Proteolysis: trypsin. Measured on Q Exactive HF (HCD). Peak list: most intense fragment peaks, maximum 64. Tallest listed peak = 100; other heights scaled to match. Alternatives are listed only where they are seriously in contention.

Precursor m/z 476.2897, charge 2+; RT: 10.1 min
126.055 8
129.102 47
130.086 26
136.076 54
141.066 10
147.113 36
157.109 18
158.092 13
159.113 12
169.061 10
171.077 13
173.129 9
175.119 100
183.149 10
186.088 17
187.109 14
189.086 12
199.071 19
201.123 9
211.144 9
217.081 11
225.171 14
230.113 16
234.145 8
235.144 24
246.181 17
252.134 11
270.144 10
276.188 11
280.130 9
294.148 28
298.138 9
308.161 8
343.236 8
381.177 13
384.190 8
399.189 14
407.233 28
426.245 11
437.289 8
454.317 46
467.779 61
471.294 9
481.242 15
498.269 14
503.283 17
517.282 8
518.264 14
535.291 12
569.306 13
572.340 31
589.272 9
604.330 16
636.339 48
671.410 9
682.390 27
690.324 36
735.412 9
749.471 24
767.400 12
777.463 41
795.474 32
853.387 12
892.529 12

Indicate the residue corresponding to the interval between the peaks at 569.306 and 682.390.
The gap is 113.084, which matches leucine or isoleucine (L/I), residue mass 113.084.

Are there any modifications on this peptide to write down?
No, none to report.

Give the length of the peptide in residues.
It contains 8 residues.

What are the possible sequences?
{"RIIAPPER": 0.99}

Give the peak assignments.
157.109 y1-H2O
158.092 y1-NH3
175.119 y1
276.188 b5++
384.190 y3-NH3
437.289 b4-NH3
454.317 b4
467.779 precursor-NH3++
481.242 y4-NH3
498.269 y4
569.306 y5
682.390 y6
749.471 a7
777.463 b7
795.474 y7